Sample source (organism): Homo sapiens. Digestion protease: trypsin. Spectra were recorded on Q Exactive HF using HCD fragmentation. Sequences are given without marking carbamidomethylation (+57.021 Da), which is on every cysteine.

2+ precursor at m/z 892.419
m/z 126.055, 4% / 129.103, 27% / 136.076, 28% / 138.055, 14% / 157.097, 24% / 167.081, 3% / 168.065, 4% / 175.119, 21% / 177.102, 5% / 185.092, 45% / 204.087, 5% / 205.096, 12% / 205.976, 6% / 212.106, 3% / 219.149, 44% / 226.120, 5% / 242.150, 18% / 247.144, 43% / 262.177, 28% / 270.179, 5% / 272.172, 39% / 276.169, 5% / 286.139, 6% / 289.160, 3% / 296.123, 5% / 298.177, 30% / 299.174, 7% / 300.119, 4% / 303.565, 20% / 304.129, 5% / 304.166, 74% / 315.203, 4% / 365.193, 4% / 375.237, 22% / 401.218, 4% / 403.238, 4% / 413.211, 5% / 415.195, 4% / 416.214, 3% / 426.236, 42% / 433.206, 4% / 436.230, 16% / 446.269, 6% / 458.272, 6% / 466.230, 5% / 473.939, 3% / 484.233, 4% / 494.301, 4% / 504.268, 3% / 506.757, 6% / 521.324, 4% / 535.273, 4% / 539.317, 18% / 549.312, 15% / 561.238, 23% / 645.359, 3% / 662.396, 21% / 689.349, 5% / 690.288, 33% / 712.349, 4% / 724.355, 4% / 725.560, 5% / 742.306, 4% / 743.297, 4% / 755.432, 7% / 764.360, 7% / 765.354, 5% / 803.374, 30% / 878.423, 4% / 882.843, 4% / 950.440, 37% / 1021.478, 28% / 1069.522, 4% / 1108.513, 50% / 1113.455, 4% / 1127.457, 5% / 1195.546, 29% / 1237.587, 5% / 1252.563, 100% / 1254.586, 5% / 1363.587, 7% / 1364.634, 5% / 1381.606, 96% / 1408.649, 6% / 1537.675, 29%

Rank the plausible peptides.
VFGVEGSSAFLECEPR
Reliability: 99%

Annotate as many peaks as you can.
* 129.10 = int. GV-CO
* 157.10 = int. GV
* 175.12 = y1
* 177.10 = int. FG-CO
* 205.10 = int. FG
* 219.15 = a2
* 247.14 = b2
* 272.17 = y2
* 276.17 = a3
* 286.14 = int. GVE
* 304.17 = b3
* 375.24 = a4
* 401.22 = y3
* 403.24 = b4
* 433.21 = int. FGVE
* 561.24 = y4
* 690.29 = y5
* 803.37 = y6
* 950.44 = y7
* 1021.48 = y8
* 1108.51 = y9
* 1195.55 = y10
* 1252.56 = y11
* 1363.59 = y12-H2O
* 1381.61 = y12

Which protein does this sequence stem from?
Semaphorin-3B (SEMA3B, Q13214), residues 580 to 595.